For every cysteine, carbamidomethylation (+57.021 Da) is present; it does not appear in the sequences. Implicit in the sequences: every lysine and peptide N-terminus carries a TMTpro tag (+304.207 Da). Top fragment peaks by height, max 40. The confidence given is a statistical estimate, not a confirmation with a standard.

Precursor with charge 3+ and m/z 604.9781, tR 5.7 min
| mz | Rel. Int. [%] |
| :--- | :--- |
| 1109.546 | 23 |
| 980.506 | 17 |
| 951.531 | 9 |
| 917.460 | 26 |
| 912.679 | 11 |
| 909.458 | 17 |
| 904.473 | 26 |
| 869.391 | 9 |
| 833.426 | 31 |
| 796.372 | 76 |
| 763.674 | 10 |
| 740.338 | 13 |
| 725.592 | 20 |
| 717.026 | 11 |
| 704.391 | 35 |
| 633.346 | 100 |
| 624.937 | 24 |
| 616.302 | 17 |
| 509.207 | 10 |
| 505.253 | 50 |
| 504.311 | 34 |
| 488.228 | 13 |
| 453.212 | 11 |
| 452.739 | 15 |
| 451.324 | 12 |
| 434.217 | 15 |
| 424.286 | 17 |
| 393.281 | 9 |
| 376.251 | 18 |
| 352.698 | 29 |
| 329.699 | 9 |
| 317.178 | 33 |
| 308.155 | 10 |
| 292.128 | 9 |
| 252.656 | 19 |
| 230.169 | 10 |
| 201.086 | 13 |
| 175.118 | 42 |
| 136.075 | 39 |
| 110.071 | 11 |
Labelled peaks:
  175.118 y1 +R
  434.217 y3 +CV
  505.253 y4 +A
  796.372 y6 +YQ
  909.458 y7 +L
  980.506 y8 +A
  1109.546 y9 +E
  376.251 b1 +A
  504.311 b2 +Q
  633.346 b3 +E
  704.391 b4 +A
  833.426 b5 +E
  904.473 b6 +A
  488.228 y4-NH3
  201.086 internal EA
  292.128 internal YQ
  136.075 imm(Y)
Candidates:
* AQEAEALYQACVR (0.99)
PTMs: only the fixed ones | Elemental formula: C71[13C]7H126N20[15N]2O25S | Calculated monoisotopic mass: 1811.9161 Da | Precursor mass error: -2.0 ppm | Matched intensity: 62% | Bond coverage: 10 of 12 | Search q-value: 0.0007 | Protein match: GEM-interacting protein (GMIP, Q9P107) | Protein positions: 264-276 | Organism: Homo sapiens | Neutral mass: 1811.912 Da | Order taken from the database: Y8-Q9, C11-V12

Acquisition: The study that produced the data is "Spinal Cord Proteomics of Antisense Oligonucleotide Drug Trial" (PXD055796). The sample is from Homo sapiens. Conditions of this sample: run type: fraction series; material: spinal cord tissue; extract: high-pH reversed-phase peptide fraction; fraction: 54. Proteolytic enzyme: trypsin. For these measurements the instrument was Orbitrap Astral and fragmentation was done by HCD.